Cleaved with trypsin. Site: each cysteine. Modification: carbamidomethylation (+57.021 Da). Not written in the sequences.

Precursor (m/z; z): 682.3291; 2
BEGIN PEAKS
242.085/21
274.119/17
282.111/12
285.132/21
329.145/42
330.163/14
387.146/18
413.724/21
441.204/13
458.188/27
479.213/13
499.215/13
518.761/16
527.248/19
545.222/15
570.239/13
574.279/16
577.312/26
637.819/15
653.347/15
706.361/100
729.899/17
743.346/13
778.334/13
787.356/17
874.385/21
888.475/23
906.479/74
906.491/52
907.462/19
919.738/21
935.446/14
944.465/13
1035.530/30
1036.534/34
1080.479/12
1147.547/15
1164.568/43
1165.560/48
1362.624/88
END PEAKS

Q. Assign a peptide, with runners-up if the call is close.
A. AQEESLESTEIK 99%

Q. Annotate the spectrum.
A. y5 577.312; y6 706.361; y8 906.479; y9 1035.530; y10 1164.568; b3 329.145; b4 458.188; b5 545.222; b7 787.356; b8 874.385; y8-18 888.475; y10-17 1147.547; y10-17^2+ 574.279; y11-18^2+ 637.819; y9 iso1 1036.534